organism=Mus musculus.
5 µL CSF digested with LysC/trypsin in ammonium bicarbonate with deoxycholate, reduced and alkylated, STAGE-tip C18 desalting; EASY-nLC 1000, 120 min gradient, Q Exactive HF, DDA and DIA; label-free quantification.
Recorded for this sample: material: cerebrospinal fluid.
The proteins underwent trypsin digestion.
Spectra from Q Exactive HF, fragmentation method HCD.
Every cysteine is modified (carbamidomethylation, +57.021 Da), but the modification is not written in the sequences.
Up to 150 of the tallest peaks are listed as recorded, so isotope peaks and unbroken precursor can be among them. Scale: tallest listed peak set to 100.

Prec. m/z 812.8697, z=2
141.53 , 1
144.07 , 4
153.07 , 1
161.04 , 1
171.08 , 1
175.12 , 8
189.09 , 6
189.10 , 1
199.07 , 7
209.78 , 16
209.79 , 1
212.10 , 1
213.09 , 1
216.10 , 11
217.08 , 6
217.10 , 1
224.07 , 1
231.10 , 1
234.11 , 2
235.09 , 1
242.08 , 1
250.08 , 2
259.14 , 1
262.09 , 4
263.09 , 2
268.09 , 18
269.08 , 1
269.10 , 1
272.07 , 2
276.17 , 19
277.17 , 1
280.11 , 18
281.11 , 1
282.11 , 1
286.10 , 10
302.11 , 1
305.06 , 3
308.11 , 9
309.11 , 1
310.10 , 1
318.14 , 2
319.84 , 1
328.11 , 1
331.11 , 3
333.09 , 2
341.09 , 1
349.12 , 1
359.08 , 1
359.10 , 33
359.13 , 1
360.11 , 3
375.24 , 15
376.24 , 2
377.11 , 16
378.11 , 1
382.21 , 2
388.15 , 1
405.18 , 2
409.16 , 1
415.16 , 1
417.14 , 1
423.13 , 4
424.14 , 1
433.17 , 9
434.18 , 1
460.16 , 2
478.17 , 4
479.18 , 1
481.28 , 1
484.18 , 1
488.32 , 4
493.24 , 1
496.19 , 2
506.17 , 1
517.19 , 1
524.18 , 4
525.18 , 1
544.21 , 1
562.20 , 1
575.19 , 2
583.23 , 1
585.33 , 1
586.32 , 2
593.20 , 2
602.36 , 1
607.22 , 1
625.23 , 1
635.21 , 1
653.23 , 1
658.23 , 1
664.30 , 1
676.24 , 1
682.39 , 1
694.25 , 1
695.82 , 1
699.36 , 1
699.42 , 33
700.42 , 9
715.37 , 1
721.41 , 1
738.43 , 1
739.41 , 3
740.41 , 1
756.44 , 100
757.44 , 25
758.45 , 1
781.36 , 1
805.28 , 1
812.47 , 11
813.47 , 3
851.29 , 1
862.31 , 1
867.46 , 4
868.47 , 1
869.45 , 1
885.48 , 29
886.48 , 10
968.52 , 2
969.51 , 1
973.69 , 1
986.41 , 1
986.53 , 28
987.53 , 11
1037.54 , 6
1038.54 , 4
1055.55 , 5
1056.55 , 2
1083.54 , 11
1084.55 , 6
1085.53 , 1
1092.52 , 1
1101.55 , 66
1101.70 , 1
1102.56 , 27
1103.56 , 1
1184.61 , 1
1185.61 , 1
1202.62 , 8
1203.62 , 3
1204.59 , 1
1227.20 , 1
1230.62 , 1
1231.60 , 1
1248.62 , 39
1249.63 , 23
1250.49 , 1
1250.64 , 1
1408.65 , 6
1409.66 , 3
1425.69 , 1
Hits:
* DTCFS(+27.99)TEGPNLVTR - 0.90
Modified residues: formylation on S5
Theoretical neutral mass: 1623.7199 Da
Precursor mass error: +3.1 ppm
Intensity explained: 76%
Backbone bonds with an ion: 12 of 13
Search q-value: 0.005
Organism: Mus musculus
Measured neutral mass: 1623.725 Da
Residues the ladder does not order: D1-T2
Marked peaks:
mz,ion
175.12,y1
189.09,a2
199.07,b2-H2O
212.10,internal-PN
213.09,internal-TE-H2O
217.08,b2
231.10,internal-TE
259.14,y2-NH3
262.09,internal-TC
276.17,y2
277.17,y2 M+1
280.11,internal-CF-CO
281.11,internal-CF-CO M+1
308.11,internal-CF
309.11,internal-CF M+1
349.12,a3
359.10,b3-H2O
360.11,b3-H2O M+1
375.24,y3
376.24,y3 M+1
377.11,b3
378.11,b3 M+1
382.21,internal-GPNL
409.16,internal-TCF
423.13,internal-CFS(+27.99)
424.14,internal-CFS(+27.99) M+1
488.32,y4
496.19,a4
506.17,b4-H2O
524.18,b4
525.18,b4 M+1
585.33,y5-NH3
602.36,y5
682.39,y6-NH3
695.82,y12-H2O^2+
699.42,y6
700.42,y6 M+1
738.43,y7-H2O
739.41,y7-NH3
740.41,y7-NH3 M+1
756.44,y7
757.44,y7 M+1
758.45,y7 M+2
851.29,b7-H2O
867.46,y8-H2O
868.47,y8-H2O M+1
885.48,y8
886.48,y8 M+1
968.52,y9-H2O
986.53,y9
987.53,y9 M+1
1083.54,y10-H2O
1084.55,y10-H2O M+1
1101.55,y10
1102.56,y10 M+1
1103.56,y10 M+2
1230.62,y11-H2O
1231.60,y11-NH3
1248.62,y11
1249.63,y11 M+1
1250.64,y11 M+2
1408.65,y12
1409.66,y12 M+1